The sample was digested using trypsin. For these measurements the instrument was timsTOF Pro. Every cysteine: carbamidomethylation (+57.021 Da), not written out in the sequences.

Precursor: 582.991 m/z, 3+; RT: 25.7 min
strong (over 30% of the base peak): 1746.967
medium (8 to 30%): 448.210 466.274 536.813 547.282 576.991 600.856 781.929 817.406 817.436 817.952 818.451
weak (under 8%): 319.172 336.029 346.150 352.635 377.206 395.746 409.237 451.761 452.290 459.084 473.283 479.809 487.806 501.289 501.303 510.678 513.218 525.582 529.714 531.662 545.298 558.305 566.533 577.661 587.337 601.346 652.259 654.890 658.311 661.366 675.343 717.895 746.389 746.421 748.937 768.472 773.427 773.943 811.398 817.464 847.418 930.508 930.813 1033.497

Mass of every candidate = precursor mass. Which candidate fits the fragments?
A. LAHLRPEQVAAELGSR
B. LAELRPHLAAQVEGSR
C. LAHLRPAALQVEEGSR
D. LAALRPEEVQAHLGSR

(B)

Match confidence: almost certain, 99%
Annotated peaks: 319.172: y3, 409.237: b7++, 448.210: y4, 501.303: b9++, 536.813: b10++, 545.298: y15+++, 547.282: y5, 576.991: p-H2O+++, 600.856: b11++, 658.311: y6-NH3, 675.343: y6, 746.389: y7, 781.929: y14++, 817.406: y8, 817.436: y15++, 817.464: b7, 930.508: y9, 1746.967: p